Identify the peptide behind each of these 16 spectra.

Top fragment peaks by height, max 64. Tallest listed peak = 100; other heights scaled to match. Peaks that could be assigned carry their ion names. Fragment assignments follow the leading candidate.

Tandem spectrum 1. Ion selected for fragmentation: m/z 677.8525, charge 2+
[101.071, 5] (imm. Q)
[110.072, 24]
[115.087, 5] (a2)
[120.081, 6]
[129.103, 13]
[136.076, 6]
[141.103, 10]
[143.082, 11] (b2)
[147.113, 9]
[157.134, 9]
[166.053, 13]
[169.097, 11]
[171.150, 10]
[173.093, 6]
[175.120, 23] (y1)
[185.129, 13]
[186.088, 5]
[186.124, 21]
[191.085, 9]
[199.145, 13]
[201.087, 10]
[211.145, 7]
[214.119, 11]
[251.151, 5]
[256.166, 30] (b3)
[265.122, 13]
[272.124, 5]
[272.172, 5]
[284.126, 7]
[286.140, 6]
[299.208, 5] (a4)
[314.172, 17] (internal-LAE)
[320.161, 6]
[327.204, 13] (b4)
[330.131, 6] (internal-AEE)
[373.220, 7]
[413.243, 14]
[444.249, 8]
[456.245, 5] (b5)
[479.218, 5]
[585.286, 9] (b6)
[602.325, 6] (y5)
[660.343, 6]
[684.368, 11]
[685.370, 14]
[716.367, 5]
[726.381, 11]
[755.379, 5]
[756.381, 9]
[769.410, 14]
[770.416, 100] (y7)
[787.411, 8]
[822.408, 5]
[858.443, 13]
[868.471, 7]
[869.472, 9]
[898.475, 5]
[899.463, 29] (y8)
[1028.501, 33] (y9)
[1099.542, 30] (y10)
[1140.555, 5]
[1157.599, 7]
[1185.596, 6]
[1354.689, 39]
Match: AALAEEPAGIQER
Confidence: secure
Taxon: Streptomyces rimosus | Precursor neutral mass: 1353.690 Da

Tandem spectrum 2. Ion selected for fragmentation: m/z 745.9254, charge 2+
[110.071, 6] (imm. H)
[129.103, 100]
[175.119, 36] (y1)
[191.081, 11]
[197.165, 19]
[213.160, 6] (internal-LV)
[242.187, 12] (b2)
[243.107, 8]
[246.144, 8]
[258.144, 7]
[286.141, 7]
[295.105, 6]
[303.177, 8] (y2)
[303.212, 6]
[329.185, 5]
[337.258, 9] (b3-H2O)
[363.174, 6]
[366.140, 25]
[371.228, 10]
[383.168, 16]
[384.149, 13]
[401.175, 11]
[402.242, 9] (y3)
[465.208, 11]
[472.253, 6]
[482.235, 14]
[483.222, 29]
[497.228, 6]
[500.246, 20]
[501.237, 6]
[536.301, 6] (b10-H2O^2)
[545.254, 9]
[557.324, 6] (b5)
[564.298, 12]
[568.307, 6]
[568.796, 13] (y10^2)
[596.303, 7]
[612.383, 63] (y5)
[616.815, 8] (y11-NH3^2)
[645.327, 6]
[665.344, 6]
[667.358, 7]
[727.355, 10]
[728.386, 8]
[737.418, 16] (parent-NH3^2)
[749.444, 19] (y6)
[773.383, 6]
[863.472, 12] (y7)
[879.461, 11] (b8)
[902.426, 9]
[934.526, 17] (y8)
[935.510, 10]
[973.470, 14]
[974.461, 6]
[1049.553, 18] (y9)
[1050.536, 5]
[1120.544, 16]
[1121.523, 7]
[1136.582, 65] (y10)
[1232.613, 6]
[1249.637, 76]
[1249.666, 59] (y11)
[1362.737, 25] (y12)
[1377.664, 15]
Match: KILSDANHPLVQR
Confidence: secure
Taxon: Streptomyces rimosus | Precursor neutral mass: 1489.836 Da

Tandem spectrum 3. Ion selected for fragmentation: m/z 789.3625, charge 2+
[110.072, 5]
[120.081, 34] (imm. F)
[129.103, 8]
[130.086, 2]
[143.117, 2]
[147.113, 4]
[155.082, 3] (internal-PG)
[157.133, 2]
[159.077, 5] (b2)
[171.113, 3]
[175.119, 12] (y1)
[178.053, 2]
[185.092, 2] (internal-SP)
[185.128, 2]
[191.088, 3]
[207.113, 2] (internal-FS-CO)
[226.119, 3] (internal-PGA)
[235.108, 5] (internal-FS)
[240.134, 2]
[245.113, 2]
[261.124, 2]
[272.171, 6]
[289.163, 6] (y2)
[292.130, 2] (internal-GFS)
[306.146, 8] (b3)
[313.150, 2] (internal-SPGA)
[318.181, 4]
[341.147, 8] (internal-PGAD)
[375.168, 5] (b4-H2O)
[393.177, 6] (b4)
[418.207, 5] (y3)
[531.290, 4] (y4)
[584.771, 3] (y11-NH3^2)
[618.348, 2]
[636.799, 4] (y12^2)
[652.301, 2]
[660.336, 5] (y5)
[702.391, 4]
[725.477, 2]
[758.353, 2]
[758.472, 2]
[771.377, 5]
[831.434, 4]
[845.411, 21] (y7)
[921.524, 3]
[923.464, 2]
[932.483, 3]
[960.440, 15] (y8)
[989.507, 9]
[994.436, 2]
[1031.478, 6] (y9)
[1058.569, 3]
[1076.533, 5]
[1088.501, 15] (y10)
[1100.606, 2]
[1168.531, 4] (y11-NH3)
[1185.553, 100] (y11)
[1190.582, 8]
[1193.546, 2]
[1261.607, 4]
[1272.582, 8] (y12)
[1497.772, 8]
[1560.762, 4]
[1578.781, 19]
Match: TGFSPGADGQEIENR
Confidence: secure
Taxon: Streptomyces rimosus | Precursor neutral mass: 1576.710 Da

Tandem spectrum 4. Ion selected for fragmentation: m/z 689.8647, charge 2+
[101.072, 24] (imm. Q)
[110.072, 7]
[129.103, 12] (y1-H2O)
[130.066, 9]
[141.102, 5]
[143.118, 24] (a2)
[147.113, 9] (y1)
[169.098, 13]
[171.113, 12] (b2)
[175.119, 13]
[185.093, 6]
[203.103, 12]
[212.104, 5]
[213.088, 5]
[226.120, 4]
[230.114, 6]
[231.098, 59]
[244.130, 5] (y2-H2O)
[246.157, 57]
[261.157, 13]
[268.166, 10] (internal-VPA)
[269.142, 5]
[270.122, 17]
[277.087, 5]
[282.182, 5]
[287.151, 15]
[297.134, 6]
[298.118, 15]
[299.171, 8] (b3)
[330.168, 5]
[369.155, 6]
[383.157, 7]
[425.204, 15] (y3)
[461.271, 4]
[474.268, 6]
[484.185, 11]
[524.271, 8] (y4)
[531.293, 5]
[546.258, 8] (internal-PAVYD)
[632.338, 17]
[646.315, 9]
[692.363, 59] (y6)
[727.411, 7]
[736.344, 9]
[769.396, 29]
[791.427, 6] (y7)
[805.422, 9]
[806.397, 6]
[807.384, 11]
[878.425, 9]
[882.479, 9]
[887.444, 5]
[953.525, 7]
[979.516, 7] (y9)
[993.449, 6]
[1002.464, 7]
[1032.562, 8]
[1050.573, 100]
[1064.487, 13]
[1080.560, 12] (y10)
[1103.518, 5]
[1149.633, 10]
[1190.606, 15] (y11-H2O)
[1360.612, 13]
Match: AVQTSTVPAVYDK
Confidence: secure
Taxon: Streptomyces rimosus | Precursor neutral mass: 1377.715 Da

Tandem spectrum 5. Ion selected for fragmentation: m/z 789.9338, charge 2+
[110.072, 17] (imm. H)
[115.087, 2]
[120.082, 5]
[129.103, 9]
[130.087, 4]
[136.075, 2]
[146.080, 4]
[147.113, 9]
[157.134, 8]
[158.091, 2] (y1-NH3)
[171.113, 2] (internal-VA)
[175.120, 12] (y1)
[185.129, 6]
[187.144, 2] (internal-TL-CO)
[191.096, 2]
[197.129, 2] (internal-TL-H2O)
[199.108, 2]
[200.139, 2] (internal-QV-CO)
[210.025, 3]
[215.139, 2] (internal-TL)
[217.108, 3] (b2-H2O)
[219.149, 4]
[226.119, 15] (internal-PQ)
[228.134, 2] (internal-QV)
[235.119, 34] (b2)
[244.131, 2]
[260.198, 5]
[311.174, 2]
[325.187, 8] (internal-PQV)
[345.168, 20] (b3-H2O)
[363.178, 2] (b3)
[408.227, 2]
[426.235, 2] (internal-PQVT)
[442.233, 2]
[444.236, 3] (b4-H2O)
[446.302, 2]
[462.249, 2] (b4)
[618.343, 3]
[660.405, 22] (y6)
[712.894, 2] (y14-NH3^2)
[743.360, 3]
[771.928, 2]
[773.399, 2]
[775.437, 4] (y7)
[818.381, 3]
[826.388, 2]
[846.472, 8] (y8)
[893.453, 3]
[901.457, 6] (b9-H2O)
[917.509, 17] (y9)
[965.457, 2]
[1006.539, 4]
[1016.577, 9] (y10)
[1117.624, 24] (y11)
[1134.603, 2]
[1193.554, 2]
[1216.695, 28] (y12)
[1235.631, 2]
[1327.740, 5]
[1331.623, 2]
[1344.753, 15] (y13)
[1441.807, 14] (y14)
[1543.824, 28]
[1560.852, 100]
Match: HPQVTVAADTGTLIR
Confidence: secure
Taxon: Streptomyces rimosus | Precursor neutral mass: 1577.853 Da

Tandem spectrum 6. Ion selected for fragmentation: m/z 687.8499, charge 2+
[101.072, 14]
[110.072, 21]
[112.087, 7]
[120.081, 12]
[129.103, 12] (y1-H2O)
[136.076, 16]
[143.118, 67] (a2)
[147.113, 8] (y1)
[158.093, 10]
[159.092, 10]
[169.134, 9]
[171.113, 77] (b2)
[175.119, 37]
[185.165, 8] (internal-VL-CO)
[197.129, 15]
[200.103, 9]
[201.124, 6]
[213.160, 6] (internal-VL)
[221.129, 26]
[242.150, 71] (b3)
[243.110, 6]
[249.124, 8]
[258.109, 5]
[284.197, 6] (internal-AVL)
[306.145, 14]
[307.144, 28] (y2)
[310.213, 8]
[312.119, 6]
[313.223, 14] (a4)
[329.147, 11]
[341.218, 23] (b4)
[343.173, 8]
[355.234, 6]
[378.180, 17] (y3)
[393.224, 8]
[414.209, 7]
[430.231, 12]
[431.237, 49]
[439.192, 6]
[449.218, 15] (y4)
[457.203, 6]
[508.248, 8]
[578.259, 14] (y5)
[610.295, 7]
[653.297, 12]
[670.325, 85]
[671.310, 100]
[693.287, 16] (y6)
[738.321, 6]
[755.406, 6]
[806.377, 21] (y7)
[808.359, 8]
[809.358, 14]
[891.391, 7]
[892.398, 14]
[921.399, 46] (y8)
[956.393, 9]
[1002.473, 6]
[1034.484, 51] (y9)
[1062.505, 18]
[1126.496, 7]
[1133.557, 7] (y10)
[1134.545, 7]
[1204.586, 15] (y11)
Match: AVAVLDLDEAAC[+57.0215]K
Confidence: secure
Taxon: Streptomyces rimosus | Precursor neutral mass: 1373.685 Da

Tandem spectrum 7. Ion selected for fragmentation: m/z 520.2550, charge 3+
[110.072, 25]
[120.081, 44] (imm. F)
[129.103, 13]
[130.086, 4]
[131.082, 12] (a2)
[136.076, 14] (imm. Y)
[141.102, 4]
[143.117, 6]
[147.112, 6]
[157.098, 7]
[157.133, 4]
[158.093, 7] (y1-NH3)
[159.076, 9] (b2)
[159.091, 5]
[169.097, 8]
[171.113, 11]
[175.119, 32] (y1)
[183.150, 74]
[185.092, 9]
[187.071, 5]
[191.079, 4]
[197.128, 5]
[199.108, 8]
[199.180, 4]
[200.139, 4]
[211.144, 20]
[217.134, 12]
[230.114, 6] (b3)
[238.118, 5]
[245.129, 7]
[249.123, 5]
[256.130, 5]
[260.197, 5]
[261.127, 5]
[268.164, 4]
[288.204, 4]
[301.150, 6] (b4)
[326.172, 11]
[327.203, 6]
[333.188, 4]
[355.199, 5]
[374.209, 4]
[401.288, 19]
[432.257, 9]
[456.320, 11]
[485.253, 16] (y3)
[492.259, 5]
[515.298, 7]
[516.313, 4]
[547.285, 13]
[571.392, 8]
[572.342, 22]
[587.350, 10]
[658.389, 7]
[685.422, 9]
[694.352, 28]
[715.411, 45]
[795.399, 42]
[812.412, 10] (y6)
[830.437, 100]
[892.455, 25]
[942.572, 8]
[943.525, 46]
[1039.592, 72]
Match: SAAAIMAMNNVFYR
Confidence: probable
Taxon: Streptomyces rimosus | Precursor neutral mass: 1557.743 Da

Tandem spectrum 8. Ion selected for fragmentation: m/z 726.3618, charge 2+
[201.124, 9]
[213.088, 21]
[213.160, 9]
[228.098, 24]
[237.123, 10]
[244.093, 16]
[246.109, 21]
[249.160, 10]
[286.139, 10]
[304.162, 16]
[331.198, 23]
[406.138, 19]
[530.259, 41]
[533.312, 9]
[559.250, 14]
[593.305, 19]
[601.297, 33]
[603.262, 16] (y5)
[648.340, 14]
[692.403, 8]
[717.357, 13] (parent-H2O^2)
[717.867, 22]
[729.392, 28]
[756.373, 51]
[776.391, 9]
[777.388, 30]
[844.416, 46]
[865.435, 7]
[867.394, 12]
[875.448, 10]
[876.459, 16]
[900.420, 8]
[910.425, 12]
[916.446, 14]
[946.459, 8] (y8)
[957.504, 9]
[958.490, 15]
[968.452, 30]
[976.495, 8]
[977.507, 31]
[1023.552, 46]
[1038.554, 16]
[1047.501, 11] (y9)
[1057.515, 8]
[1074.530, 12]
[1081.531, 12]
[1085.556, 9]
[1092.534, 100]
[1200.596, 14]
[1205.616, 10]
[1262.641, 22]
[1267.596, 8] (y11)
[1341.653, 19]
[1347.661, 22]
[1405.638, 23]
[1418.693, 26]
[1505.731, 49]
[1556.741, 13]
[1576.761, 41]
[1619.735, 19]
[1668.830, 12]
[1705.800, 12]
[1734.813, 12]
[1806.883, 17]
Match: ALGYTMVLPDEDK
Confidence: probable
Taxon: Streptomyces rimosus | Precursor neutral mass: 1450.709 Da

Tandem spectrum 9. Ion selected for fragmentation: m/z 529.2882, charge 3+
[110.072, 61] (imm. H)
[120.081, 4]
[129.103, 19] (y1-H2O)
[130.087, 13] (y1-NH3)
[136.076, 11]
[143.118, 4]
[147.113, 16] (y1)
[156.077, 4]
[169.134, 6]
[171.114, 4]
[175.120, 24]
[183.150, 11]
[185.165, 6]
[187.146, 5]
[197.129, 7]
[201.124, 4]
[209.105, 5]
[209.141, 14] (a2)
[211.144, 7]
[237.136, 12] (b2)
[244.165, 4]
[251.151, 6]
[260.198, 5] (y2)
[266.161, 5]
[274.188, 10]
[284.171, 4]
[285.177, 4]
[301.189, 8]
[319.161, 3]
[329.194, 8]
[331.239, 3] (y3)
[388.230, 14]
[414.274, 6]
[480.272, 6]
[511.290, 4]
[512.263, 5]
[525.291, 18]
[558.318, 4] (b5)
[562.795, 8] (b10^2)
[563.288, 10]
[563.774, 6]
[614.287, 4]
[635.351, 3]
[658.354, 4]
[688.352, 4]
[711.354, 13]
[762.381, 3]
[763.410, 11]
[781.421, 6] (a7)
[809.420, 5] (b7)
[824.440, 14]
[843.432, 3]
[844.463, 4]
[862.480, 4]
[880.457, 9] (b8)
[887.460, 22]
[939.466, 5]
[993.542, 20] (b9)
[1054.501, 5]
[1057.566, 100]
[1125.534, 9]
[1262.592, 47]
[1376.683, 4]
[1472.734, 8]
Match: HVAIHNHALMMALK
Confidence: secure
Taxon: Streptomyces rimosus | Precursor neutral mass: 1584.843 Da

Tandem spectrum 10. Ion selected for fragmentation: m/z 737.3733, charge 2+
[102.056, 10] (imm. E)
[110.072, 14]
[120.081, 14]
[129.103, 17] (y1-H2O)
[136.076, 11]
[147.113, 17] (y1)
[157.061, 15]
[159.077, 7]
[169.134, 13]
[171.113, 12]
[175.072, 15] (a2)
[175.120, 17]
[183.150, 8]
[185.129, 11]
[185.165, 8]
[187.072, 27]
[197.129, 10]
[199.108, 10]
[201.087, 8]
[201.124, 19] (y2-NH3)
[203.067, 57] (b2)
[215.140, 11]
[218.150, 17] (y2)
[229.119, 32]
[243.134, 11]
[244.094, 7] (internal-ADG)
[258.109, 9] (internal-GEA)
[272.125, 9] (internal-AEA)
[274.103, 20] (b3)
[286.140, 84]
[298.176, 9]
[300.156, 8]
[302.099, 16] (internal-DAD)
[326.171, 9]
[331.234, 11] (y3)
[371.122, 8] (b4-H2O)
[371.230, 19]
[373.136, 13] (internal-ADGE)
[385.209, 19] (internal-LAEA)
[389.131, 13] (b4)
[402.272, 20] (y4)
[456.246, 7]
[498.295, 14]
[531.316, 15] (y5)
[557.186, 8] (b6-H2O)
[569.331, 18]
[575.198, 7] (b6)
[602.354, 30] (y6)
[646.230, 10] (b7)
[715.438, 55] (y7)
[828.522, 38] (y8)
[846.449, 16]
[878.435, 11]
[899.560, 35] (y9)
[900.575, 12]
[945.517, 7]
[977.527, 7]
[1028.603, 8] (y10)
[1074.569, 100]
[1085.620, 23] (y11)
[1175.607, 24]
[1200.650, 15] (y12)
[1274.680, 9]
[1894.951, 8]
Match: SDADGEAILAEALAK
Confidence: secure
Taxon: Streptomyces rimosus | Precursor neutral mass: 1472.732 Da

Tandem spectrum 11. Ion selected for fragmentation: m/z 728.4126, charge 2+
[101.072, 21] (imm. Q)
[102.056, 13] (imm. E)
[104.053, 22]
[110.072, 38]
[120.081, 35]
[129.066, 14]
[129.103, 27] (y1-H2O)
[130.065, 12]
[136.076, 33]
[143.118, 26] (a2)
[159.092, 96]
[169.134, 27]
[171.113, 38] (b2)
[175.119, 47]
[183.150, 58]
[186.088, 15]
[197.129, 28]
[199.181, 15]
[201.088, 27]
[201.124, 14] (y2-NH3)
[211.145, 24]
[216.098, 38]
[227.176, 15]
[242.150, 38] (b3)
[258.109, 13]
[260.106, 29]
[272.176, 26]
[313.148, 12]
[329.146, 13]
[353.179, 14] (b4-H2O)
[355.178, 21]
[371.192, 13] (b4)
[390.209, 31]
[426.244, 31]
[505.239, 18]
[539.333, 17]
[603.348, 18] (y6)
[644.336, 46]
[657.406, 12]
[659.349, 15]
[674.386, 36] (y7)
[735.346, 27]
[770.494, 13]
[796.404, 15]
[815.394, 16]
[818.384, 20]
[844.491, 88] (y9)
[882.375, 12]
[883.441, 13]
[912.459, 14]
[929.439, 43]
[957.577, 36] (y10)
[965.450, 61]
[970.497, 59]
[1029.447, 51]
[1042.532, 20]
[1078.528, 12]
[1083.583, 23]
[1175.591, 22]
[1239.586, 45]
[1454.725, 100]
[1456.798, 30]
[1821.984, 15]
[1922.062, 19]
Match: GLAEQLGLAANTVAK
Confidence: secure
Taxon: Streptomyces rimosus | Precursor neutral mass: 1454.811 Da

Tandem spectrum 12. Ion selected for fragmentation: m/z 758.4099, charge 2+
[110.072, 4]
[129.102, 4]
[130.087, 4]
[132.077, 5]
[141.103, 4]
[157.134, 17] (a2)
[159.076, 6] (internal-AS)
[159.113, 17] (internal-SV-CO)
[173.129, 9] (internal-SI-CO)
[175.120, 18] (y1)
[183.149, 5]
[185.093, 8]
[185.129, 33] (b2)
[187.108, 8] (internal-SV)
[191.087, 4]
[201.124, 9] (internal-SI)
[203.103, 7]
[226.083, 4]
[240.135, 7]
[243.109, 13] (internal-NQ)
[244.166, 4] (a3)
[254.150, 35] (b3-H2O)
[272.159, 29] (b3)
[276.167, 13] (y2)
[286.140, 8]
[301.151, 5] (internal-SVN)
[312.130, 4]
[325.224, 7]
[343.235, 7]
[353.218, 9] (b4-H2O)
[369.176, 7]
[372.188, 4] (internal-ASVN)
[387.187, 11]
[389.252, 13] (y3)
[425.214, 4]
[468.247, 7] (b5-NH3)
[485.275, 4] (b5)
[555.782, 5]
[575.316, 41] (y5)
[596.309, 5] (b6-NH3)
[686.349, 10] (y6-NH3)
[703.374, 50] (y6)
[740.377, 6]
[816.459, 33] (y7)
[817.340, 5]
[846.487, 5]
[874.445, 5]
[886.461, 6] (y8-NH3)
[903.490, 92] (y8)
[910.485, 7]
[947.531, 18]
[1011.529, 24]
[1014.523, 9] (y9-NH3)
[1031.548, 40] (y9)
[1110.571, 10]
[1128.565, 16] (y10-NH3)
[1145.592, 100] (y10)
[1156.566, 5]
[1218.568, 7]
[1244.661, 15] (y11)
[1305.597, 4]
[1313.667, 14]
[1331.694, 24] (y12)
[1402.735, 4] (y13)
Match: IASVNQSIQGEITR
Confidence: secure
Taxon: Streptomyces rimosus | Precursor neutral mass: 1514.805 Da

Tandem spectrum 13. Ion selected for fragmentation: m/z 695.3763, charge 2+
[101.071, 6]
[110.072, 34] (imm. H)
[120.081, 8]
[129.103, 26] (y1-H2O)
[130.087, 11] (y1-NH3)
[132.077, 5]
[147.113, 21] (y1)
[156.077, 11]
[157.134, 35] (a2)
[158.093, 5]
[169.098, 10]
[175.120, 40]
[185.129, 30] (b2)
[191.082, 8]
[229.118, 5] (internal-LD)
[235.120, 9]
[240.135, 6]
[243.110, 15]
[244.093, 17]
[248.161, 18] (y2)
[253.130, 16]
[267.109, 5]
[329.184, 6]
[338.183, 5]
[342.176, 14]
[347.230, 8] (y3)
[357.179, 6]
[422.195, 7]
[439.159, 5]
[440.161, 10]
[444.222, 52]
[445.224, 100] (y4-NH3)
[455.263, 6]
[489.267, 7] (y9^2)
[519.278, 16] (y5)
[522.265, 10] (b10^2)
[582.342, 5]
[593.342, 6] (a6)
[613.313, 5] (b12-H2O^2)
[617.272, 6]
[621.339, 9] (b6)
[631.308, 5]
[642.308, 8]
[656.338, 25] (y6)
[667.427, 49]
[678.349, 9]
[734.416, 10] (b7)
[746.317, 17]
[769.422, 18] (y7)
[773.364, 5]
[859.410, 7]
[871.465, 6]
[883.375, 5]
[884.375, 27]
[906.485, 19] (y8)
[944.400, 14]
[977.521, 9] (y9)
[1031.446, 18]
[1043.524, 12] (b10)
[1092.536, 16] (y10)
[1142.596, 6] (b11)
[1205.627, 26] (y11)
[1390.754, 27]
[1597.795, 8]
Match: ALLDAHLHGDVTK
Confidence: secure
Taxon: Streptomyces rimosus | Precursor neutral mass: 1388.738 Da

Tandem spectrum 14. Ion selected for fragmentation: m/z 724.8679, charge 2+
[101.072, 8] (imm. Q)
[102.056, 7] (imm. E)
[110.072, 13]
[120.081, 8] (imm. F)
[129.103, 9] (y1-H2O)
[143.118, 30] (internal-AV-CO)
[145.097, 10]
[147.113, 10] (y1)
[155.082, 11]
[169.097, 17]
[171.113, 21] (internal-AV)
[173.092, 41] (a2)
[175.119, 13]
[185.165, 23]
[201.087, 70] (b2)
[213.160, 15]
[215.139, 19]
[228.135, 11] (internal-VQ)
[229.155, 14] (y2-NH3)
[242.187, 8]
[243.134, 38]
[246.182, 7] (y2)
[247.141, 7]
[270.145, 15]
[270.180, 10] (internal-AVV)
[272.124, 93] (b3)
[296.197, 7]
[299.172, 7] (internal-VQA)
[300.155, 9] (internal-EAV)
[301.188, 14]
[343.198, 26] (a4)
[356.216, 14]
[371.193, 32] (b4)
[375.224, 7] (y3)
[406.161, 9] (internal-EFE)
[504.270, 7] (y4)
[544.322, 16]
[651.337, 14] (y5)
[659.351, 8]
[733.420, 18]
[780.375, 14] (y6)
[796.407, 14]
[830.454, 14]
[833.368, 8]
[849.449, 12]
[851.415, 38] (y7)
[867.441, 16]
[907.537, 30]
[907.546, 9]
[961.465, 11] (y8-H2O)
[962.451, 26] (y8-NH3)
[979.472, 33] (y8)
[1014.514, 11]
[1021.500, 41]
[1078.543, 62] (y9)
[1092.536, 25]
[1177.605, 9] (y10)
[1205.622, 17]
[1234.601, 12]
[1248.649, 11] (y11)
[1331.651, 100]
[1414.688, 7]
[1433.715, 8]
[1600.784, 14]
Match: AEAVVQAEFEEVK
Confidence: secure
Taxon: Streptomyces rimosus | Precursor neutral mass: 1447.721 Da

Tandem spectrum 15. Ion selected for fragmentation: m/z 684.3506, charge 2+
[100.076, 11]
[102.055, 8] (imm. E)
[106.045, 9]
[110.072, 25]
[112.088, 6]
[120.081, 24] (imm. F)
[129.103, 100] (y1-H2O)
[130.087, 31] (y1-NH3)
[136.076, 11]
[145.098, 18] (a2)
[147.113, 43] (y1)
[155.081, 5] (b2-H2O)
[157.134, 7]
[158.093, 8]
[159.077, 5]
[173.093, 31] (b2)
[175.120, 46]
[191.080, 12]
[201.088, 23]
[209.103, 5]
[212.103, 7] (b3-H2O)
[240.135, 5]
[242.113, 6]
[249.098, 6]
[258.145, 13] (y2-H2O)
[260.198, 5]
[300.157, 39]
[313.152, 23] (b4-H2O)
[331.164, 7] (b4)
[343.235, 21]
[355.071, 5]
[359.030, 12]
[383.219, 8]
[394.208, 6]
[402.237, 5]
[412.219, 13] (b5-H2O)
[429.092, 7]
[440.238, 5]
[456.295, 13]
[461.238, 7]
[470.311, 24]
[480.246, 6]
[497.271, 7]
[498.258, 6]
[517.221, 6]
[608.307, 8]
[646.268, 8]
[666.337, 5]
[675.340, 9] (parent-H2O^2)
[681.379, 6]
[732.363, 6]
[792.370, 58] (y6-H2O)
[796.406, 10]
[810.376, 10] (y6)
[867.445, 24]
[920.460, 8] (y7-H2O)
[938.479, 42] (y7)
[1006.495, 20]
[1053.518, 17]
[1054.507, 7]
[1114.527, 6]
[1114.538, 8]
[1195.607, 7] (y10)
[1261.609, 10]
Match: ATGTVKWFNSEK
Confidence: probable
Precursor neutral mass: 1366.687 Da

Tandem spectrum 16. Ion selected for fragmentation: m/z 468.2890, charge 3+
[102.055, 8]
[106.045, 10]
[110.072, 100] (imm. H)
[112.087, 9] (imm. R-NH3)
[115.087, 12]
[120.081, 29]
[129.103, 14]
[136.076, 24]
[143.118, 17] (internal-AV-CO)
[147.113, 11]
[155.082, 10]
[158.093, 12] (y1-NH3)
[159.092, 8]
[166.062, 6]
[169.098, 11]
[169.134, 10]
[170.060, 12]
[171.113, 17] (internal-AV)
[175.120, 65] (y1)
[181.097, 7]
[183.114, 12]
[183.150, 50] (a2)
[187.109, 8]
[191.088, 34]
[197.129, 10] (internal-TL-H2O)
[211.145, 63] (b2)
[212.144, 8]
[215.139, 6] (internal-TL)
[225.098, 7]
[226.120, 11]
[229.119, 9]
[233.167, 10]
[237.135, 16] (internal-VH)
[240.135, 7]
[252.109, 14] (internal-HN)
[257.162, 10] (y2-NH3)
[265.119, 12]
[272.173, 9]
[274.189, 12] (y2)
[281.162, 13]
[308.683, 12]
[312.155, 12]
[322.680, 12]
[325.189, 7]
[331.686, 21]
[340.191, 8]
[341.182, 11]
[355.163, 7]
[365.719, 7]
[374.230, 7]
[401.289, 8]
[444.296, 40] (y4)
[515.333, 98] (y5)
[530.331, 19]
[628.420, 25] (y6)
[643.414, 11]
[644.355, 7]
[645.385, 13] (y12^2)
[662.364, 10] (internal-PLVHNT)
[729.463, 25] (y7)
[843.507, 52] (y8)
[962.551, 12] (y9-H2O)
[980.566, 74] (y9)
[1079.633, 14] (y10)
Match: IPLVHNTLAAVVR
Confidence: secure
Taxon: Streptomyces rimosus | Precursor neutral mass: 1401.845 Da

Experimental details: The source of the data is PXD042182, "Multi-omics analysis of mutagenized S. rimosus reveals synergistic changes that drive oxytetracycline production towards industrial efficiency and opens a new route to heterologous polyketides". Sampled organism(s): Streptomyces rimosus subsp. rimosus. The peptides result from digestion with trypsin. The instrument was Q Exactive HF. Fragment m/z values are singly charged equivalents where a charge could be assigned, and as recorded otherwise.